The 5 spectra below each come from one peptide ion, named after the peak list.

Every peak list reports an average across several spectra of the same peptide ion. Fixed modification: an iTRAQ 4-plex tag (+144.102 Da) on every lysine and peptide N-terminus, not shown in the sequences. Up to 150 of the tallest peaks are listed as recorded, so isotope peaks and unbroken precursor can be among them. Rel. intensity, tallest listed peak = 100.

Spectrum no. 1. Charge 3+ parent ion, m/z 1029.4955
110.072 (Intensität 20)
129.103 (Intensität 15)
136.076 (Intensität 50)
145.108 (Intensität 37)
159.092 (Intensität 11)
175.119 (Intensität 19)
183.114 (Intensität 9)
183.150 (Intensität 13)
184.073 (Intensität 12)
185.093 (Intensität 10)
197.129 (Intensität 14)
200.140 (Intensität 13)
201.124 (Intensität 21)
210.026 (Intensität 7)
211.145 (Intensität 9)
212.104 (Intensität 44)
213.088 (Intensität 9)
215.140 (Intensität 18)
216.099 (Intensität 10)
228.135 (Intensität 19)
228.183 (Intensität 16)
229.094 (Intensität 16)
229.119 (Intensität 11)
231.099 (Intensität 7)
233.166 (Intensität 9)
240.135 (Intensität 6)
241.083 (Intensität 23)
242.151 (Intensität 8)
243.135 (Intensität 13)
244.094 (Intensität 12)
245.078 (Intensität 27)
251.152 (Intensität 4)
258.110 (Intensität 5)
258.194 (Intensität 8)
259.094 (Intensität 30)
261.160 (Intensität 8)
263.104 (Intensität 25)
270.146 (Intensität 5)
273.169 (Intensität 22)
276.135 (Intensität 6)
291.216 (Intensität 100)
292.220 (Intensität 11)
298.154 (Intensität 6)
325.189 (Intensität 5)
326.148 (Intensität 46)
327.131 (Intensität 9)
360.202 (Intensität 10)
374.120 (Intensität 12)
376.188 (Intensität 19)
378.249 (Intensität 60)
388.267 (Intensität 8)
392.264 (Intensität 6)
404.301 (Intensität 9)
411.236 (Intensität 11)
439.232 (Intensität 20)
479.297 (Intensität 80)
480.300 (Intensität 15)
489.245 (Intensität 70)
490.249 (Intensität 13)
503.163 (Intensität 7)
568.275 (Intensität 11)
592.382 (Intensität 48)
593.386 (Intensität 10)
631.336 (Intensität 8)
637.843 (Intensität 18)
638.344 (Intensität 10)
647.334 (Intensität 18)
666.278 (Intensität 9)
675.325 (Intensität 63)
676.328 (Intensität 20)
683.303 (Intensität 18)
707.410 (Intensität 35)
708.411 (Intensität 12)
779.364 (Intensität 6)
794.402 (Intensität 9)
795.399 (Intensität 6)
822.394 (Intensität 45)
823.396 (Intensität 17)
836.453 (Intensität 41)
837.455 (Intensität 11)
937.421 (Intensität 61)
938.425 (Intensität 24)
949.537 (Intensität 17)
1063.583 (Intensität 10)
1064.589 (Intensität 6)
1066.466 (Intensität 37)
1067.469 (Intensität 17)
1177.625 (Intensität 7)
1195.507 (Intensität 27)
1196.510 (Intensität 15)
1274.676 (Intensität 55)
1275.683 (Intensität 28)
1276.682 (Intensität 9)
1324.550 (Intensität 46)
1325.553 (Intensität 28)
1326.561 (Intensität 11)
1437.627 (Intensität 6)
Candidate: QSEWFDEEEIFDLPNNLEDITSK (very high)
Modifications: only the fixed ones | Share of listed intensity explained: 84%
Ion assignments: 145.11 whole tag, 159.09 imm(W), 183.15 int LP-CO, 197.13 int IT-H2O, 200.14 int NL-CO, 201.12 int DL-CO, 211.15 int LP, 212.10 int PN, 215.14 int IT, 228.14 int NL, 229.09 int NN, 229.12 int DL, 231.10 int EE-CO, 233.17 int IF-CO, 241.08 int EE-H2O, 243.14 int EI, 245.08 int DE, 259.09 int EE, 261.16 int IF, 263.10 int FD, 273.17 b1, 291.22 y1, 292.22 y1 M+1, 325.19 int LPN, 326.15 int PNN, 360.20 b2, 374.12 int DEE, 376.19 int IFD, 378.25 y2, 439.23 int LPNN, 479.30 y3, 480.30 y3 M+1, 489.25 b3, 490.25 b3 M+1, 503.16 int DEEE, 568.28 int PNNLE, 592.38 y4, 593.39 y4 M+1, 637.84 y10 2+, 638.34 y10 2+ M+1, 647.33 a4, 675.33 b4, 676.33 b4 M+1, 683.30 int PNNLED, 707.41 y5, 708.41 y5 M+1, 794.40 a5, 795.40 a5 M+1, 822.39 b5, 823.40 b5 M+1, 836.45 y6, 837.46 y6 M+1, 937.42 b6, 938.43 b6 M+1, 949.54 y7, 1063.58 y8, 1064.59 y8 M+1, 1066.47 b7, 1067.47 b7 M+1, 1177.63 y9, 1195.51 b8, 1196.51 b8 M+1, 1274.68 y10, 1275.68 y10 M+1, 1276.68 y10 M+2, 1324.55 b9, 1325.55 b9 M+1, 1326.56 b9 M+2, 1437.63 b10

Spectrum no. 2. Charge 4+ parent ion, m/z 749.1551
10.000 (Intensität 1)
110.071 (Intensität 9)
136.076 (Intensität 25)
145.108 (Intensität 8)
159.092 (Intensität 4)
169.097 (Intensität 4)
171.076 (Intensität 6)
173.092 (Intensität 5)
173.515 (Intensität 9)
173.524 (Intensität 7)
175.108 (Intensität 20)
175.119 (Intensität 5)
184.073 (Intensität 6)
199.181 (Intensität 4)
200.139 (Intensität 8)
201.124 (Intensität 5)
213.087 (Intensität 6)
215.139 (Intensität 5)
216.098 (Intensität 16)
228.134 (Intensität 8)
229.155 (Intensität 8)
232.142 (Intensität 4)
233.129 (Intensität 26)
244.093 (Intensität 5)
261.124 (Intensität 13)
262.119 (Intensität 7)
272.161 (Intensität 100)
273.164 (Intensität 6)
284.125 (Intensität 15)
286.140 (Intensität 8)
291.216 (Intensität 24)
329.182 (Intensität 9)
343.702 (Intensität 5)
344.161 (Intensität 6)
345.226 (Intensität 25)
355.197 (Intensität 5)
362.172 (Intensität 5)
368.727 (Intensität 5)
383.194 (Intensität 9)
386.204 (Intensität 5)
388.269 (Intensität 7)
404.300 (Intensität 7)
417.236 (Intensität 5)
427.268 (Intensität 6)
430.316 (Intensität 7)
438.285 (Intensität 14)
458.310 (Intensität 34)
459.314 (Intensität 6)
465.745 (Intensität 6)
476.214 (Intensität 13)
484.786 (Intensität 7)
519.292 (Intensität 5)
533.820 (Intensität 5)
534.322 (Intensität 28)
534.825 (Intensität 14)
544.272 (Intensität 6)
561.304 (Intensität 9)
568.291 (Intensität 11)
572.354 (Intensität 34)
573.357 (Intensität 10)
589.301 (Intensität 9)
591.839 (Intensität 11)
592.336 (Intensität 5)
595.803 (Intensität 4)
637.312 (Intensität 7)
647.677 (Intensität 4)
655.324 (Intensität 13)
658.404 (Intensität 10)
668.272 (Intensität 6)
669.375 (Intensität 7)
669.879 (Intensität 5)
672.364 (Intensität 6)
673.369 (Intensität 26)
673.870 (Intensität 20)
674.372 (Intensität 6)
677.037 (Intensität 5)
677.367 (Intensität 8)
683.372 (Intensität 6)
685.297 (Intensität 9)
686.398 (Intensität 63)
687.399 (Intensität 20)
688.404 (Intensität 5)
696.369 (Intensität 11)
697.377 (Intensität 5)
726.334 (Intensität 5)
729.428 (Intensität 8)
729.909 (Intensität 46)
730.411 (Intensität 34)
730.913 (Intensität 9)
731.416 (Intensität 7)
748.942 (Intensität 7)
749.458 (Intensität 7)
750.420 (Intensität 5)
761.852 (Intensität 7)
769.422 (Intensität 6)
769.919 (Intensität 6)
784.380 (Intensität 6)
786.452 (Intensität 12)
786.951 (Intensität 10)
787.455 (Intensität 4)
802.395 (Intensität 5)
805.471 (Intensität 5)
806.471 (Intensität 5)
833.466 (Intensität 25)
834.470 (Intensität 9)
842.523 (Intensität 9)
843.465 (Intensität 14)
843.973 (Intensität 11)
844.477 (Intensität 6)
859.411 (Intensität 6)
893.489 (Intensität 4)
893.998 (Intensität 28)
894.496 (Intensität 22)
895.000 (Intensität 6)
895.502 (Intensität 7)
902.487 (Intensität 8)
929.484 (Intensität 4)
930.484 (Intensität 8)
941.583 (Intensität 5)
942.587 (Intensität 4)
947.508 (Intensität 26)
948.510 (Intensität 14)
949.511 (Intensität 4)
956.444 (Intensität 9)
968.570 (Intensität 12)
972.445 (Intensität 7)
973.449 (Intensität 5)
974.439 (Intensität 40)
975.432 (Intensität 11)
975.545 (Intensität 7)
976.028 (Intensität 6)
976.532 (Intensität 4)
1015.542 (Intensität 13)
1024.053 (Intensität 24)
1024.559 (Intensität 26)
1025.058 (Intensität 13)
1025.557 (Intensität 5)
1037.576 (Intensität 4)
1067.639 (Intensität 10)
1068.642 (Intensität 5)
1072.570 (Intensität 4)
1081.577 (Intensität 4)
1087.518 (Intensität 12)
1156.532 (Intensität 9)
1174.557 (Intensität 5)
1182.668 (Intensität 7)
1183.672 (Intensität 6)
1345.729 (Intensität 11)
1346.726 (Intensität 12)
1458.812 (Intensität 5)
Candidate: SLINNFNPYTNIIYDVKEEFK (very high)
Modifications: only the fixed ones | Share of listed intensity explained: 60%
Ion assignments: 136.08 imm(Y), 145.11 whole tag, 200.14 int IN-CO, 216.10 int TN, 228.13 int IN, 232.14 b1, 233.13 int PY-CO, 261.12 int PY, 262.12 int NF, 291.22 y1, 329.18 int TNI, 344.16 int PYT-H2O, 345.23 b2, 362.17 int PYT, 430.32 a3, 438.29 y2, 458.31 b3, 459.31 b3 M+1, 476.21 int NPYT, 484.79 y5 2+, 534.32 y6 2+, 534.83 y6 2+ M+1, 572.35 b4, 573.36 b4 M+1, 589.30 int PYTNI, 591.84 y7 2+, 592.34 y7 2+ M+1, 658.40 a5, 669.38 b5-NH3, 673.37 y8 2+, 673.87 y8 2+ M+1, 674.37 y8 2+ M+2, 686.40 b5, 687.40 b5 M+1, 688.40 b5 M+2, 696.37 y4, 697.38 y4 M+1, 729.91 y9 2+, 730.41 y9 2+ M+1, 730.91 y9 2+ M+2, 731.42 y9 2+ M+3, 786.45 y10 2+, 786.95 y10 2+ M+1, 787.46 y10 2+ M+2, 805.47 a6, 806.47 a6 M+1, 833.47 b6, 834.47 b6 M+1, 894.00 y12 2+, 894.50 y12 2+ M+1, 895.00 y12 2+ M+2, 895.50 y12 2+ M+3, 930.48 b7-NH3, 947.51 b7, 948.51 b7 M+1, 949.51 b7 M+2, 968.57 y5, 1015.54 y14-NH3 2+, 1024.05 y14 2+, 1024.56 y14 2+ M+1, 1025.06 y14 2+ M+2, 1025.56 y14 2+ M+3, 1067.64 y6, 1068.64 y6 M+1, 1072.57 y15-NH3 2+, 1182.67 y7, 1183.67 y7 M+1, 1345.73 y8, 1346.73 y8 M+1, 1458.81 y9

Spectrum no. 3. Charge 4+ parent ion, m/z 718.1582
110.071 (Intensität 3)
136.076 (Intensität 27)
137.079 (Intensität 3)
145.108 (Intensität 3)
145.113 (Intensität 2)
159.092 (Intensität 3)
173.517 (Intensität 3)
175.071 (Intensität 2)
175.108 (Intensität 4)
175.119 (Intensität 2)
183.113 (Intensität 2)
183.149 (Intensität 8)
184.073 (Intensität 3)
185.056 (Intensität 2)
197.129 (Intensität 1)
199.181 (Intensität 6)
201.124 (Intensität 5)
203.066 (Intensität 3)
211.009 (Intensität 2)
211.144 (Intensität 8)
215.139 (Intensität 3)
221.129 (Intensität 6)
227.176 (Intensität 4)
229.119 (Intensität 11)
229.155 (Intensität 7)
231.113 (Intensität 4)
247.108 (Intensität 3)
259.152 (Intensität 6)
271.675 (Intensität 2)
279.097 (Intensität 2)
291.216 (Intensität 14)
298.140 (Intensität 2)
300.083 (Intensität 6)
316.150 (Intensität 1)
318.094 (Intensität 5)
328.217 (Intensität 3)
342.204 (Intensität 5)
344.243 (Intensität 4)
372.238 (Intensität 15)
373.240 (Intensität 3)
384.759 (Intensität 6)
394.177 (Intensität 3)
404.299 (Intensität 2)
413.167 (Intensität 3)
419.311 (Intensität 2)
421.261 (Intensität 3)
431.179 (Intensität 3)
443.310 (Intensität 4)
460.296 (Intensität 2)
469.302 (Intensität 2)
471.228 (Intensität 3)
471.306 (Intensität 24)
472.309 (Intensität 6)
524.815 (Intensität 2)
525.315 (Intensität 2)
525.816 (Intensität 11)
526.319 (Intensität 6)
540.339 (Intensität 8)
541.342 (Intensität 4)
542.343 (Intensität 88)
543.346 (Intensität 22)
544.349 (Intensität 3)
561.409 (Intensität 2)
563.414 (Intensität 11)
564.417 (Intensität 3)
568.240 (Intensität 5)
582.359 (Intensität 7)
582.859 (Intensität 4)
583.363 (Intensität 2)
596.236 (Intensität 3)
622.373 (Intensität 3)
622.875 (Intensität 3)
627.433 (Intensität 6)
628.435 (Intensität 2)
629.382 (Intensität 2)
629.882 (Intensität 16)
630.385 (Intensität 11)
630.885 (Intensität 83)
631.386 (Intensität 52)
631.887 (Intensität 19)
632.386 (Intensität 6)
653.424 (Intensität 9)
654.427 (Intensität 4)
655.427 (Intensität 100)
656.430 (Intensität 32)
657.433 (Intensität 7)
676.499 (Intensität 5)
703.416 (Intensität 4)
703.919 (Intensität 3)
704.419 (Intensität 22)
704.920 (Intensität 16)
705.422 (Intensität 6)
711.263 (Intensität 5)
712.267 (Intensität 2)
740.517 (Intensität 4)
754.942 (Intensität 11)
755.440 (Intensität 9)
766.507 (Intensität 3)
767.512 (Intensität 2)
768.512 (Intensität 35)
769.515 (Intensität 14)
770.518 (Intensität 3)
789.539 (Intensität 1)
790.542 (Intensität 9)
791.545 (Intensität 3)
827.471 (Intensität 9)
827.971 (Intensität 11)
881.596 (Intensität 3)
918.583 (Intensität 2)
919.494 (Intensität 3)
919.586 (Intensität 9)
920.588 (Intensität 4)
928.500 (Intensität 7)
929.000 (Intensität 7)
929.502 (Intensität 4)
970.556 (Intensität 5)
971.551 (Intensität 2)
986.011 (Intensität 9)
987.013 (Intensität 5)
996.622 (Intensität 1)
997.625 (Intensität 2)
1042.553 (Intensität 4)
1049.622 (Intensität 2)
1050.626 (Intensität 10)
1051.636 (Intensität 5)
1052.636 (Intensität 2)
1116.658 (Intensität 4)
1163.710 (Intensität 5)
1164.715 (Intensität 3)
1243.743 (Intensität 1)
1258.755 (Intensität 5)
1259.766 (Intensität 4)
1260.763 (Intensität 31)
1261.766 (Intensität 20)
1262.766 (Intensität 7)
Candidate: NIVALIIDSDYTFPLMENIKK (very high)
Modifications: only the fixed ones | Share of listed intensity explained: 83%
Ion assignments: 136.08 imm(Y), 137.08 imm(Y) M+1, 145.11 whole tag, 175.07 int DS-CO, 183.15 int PL-CO, 185.06 int DS-H2O, 199.18 int LI-CO, 201.12 int ID-CO, 203.07 int DS, 211.14 int PL, 227.18 int LI, 229.12 int ID, 259.15 b1, 279.10 int DY, 291.22 y1, 298.14 int IDS-H2O, 300.08 int DSD-H2O, 316.15 int IDS, 318.09 int DSD, 342.20 int IID, 344.24 a2, 372.24 b2, 373.24 b2 M+1, 431.18 int IDSD, 443.31 a3, 460.30 y5 2+, 471.23 int PLME, 471.31 b3, 472.31 b3 M+1, 525.82 y6 2+, 526.32 y6 2+ M+1, 542.34 b4, 543.35 b4 M+1, 544.35 b4 M+2, 563.41 y2, 564.42 y2 M+1, 582.36 y7 2+, 582.86 y7 2+ M+1, 583.36 y7 2+ M+2, 622.37 y8-NH3 2+, 622.88 y8-NH3 2+ M+1, 627.43 a5, 628.44 a5 M+1, 629.38 int ENIK, 630.89 y8 2+, 631.39 y8 2+ M+1, 631.89 y8 2+ M+2, 632.39 y8 2+ M+3, 655.43 b5, 656.43 b5 M+1, 657.43 b5 M+2, 676.50 y3, 704.42 y9 2+, 704.92 y9 2+ M+1, 705.42 y9 2+ M+2, 740.52 a6, 754.94 y10 2+, 755.44 y10 2+ M+1, 768.51 b6, 769.52 b6 M+1, 770.52 b6 M+2, 790.54 y4, 791.55 y4 M+1, 827.47 y11-H2O 2+, 827.97 y11-H2O 2+ M+1, 881.60 b7, 919.59 y5, 920.59 y5 M+1, 928.50 y13-H2O 2+, 929.00 y13-H2O 2+ M+1, 929.50 y13-H2O 2+ M+2, 986.01 y14-H2O 2+, 996.62 b8, 997.63 b8 M+1, 1042.55 y15-H2O 2+, 1050.63 y6, 1051.64 y6 M+1, 1052.64 y6 M+2, 1163.71 y7, 1164.72 y7 M+1, 1243.74 y8-NH3, 1260.76 y8, 1261.77 y8 M+1, 1262.77 y8 M+2

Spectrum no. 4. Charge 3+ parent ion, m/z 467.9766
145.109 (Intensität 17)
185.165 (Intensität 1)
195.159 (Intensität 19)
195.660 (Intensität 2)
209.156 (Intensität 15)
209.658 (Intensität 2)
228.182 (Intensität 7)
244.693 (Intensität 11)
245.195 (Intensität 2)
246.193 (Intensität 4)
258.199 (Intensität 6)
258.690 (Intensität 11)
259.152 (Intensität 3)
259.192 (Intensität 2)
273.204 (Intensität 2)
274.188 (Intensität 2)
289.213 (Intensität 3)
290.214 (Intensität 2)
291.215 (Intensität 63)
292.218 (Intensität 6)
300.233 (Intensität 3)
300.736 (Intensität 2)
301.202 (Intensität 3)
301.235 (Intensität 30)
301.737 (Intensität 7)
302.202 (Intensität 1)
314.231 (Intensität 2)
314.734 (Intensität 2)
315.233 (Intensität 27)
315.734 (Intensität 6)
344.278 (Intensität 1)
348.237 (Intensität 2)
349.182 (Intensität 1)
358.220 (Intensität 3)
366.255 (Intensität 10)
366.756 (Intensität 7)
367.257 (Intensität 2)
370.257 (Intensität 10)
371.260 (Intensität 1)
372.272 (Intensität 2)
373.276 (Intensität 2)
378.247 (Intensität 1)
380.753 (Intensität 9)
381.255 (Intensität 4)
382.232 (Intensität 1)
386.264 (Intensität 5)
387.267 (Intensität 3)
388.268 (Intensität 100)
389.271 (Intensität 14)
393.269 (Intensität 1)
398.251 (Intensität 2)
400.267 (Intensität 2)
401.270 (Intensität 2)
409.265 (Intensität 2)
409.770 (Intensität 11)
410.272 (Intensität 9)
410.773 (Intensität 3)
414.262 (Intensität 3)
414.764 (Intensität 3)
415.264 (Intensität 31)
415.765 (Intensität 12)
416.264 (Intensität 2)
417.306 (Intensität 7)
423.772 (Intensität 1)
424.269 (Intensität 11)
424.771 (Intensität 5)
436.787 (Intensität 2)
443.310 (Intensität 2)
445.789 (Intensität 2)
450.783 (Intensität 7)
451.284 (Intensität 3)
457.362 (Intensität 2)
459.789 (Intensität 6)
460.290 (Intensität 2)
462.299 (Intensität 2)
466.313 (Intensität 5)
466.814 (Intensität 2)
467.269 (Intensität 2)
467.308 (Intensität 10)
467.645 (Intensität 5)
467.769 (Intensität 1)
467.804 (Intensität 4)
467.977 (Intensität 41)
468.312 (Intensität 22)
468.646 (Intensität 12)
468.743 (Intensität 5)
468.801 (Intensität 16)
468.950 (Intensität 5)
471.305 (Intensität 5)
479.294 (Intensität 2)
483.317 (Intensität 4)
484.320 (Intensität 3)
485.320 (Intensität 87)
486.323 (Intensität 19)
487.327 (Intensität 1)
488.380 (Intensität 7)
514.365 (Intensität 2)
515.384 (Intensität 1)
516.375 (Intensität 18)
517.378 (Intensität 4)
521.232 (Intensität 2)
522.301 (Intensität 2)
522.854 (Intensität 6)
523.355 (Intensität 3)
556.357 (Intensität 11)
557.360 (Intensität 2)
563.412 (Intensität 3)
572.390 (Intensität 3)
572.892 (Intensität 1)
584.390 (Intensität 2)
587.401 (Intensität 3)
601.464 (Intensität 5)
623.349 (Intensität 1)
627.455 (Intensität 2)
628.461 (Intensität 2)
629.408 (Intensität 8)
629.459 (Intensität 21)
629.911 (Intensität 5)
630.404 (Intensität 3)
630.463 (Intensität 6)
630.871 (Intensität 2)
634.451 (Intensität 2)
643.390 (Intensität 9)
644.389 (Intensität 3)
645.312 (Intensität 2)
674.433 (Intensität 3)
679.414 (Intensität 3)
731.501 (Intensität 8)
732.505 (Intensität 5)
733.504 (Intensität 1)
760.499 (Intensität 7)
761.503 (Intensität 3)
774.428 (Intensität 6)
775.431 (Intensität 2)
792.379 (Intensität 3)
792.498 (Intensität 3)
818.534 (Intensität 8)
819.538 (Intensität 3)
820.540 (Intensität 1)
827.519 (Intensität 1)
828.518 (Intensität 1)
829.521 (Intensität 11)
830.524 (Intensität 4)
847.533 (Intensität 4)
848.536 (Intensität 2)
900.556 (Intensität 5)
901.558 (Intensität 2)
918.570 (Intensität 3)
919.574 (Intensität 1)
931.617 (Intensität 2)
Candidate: NVLISPAKK (very high)
Modifications: only the fixed ones | Share of listed intensity explained: 27%
Ion assignments: 145.11 whole tag, 259.15 b1, 273.20 y1-H2O, 274.19 y1-NH3, 291.22 y1, 292.22 y1 M+1, 358.22 b2, 366.26 y4 2+, 366.76 y4 2+ M+1, 367.26 y4 2+ M+2, 409.77 y5 2+, 410.27 y5 2+ M+1, 410.77 y5 2+ M+2, 443.31 a3, 462.30 p-NH3 3+, 466.31 y6 2+, 466.81 y6 2+ M+1, 467.98 p 3+, 468.31 p 3+ M+1, 468.65 p 3+ M+2, 471.31 b3, 522.85 y7 2+, 523.36 y7 2+ M+1, 556.36 b8 2+, 563.41 y2, 572.39 y8 2+, 572.89 y8 2+ M+1, 584.39 b4, 634.45 y3, 731.50 y4, 732.51 y4 M+1, 733.50 y4 M+2, 818.53 y5, 819.54 y5 M+1, 820.54 y5 M+2, 931.62 y6

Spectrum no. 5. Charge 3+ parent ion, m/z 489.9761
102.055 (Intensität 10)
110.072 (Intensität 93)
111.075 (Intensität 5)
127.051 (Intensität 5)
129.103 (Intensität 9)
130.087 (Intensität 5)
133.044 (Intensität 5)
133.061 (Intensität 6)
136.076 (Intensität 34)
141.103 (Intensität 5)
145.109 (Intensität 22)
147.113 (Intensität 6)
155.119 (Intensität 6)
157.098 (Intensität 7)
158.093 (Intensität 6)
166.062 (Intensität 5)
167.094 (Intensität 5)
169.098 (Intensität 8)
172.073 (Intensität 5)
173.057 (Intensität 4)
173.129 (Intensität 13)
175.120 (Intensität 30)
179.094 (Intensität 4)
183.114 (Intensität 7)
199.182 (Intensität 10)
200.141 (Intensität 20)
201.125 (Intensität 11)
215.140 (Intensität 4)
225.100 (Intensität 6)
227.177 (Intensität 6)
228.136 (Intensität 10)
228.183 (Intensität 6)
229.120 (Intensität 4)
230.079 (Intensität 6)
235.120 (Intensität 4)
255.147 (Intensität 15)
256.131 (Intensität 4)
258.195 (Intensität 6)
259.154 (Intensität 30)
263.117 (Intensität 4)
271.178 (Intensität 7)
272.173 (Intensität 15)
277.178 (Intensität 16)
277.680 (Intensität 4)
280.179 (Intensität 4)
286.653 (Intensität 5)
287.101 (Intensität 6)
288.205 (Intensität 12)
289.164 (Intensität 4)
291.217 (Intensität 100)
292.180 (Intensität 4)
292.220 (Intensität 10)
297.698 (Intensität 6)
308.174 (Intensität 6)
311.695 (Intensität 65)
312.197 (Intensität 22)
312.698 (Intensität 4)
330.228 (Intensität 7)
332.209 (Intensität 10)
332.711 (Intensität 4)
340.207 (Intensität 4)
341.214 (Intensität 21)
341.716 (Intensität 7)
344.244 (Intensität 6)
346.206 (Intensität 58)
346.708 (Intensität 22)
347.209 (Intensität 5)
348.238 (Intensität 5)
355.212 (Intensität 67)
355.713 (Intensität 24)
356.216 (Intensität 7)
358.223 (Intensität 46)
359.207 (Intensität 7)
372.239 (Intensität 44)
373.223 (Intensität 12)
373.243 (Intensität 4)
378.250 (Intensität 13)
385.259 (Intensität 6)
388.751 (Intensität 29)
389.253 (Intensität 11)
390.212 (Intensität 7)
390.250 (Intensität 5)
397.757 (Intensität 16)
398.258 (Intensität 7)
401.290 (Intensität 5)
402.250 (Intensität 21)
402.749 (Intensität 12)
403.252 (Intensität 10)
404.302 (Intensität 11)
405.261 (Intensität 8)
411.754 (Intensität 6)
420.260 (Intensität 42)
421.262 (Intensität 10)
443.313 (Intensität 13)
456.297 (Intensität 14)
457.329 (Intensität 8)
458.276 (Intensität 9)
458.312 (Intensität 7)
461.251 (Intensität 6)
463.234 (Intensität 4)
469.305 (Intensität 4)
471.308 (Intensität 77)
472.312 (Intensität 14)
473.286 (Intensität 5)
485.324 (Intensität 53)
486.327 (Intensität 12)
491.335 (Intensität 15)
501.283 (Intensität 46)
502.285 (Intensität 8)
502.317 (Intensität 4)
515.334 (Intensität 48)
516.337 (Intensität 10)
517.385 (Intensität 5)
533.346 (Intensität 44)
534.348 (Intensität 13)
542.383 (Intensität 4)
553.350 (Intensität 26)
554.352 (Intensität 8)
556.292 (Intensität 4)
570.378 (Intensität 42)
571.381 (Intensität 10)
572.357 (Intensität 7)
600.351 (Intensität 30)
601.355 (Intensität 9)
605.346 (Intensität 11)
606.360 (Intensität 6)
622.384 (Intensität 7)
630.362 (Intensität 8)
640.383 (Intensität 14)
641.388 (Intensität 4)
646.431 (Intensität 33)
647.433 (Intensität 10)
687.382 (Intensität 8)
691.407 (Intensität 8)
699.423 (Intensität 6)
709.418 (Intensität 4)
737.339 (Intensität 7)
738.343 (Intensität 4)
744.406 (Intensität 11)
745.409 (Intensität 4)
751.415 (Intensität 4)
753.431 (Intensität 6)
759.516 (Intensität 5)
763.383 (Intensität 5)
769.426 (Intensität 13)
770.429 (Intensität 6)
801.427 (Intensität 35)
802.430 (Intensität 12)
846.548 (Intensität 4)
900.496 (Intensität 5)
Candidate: NIIHSILLEK (very high)
Modifications: only the fixed ones | Share of listed intensity explained: 47%
Ion assignments: 102.06 imm(E), 110.07 imm(H), 111.08 imm(H) M+1, 145.11 whole tag, 173.13 int SI-CO, 183.11 int SI-H2O, 199.18 int II-CO, 201.13 int SI, 225.10 int HS, 227.18 int II, 259.15 b1, 291.22 y1, 292.22 y1 M+1, 311.70 b4 2+, 312.20 b4 2+ M+1, 312.70 b4 2+ M+2, 344.24 a2, 346.21 b5-H2O 2+, 346.71 b5-H2O 2+ M+1, 347.21 b5-H2O 2+ M+2, 355.21 b5 2+, 355.71 b5 2+ M+1, 356.22 int LLE, 372.24 b2, 373.24 b2 M+1, 402.25 y2-H2O, 403.25 y2-H2O M+1, 411.75 b6 2+, 420.26 y2, 421.26 y2 M+1, 457.33 a3, 469.31 int ILLE, 485.32 b3, 486.33 b3 M+1, 515.33 y3-H2O, 516.34 y3-H2O M+1, 533.35 y3, 534.35 y3 M+1, 622.38 b4, 646.43 y4, 647.43 y4 M+1, 691.41 b5-H2O, 709.42 b5, 759.52 y5, 846.55 y6

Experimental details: The sample material stems from Plasmodium falciparum. How were the ions fragmented? By HCD.